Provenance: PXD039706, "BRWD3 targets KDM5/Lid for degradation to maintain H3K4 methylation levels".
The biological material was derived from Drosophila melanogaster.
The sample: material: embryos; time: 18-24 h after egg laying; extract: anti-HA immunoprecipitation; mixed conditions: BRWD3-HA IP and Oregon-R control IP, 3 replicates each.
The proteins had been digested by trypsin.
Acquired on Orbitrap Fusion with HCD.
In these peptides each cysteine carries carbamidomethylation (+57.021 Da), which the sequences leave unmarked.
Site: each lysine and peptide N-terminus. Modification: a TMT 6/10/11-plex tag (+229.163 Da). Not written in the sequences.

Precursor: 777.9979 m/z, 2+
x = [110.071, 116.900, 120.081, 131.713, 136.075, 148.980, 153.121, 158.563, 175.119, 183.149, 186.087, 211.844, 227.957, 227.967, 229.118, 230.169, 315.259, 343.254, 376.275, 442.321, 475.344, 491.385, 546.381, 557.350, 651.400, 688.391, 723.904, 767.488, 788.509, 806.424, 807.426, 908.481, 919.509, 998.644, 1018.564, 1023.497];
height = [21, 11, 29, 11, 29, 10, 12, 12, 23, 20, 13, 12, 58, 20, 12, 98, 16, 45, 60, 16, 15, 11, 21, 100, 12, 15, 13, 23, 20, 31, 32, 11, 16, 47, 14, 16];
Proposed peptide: LVDPLLEAVK
ID confidence: very strong
Modified residues: only the fixed ones
Formula: C67[13C]8H129N13[15N]2O19
Explained intensity: 50%
Bond coverage: 7 of 9
Measured neutral mass: 1553.981 Da
Residues the ladder does not order: P4-L5, L6-E7
Marked peaks: b3 at 557.350, intact tag at 230.169, y1 at 376.275, y7 at 998.644, b1 at 343.254, b5 at 767.488, y3 at 546.381, y5 at 788.509, a1 at 315.259, b2 at 442.321, y2 at 475.344